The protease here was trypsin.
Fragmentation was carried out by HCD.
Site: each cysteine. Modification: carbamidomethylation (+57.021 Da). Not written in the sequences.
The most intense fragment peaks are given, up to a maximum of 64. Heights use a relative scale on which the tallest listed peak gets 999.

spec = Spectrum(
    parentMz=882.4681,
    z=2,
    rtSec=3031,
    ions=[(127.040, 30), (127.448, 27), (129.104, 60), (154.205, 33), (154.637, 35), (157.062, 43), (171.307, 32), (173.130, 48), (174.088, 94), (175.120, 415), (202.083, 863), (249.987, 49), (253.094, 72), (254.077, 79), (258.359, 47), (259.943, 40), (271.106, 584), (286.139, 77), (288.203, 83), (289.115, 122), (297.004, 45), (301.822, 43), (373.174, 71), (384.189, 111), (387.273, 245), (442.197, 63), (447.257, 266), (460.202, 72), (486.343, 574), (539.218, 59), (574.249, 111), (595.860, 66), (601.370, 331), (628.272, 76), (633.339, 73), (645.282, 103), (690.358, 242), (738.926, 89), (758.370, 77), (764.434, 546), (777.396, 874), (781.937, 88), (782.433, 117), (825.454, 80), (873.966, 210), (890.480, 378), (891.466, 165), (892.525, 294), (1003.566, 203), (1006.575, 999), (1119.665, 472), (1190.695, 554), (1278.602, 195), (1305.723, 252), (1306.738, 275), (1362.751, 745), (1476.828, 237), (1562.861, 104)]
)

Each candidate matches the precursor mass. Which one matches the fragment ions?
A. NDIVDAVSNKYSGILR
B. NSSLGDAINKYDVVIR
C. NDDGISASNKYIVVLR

B
Matches among the b and y ions: 3 for A, 22 for B and 6 for C.

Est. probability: 0.99
Interpreted peaks:
  174.088 a2
  175.120 y1
  202.083 b2
  271.106 b3-H2O
  286.139 int LGD
  288.203 y2
  289.115 b3
  373.174 int SLGD
  384.189 b4-H2O
  387.273 y3
  442.197 b5-NH3
  486.343 y4
  574.249 b6
  595.860 y10++
  601.370 y5
  645.282 b7
  758.370 b8
  764.434 y6
  781.937 y14++
  782.433 y14++ M+1
  825.454 y15++
  873.966 p-NH3++
  892.525 y7
  1006.575 y8
  1119.665 y9
  1190.695 y10
  1278.602 b12
  1305.723 y11
  1362.751 y12
  1562.861 y14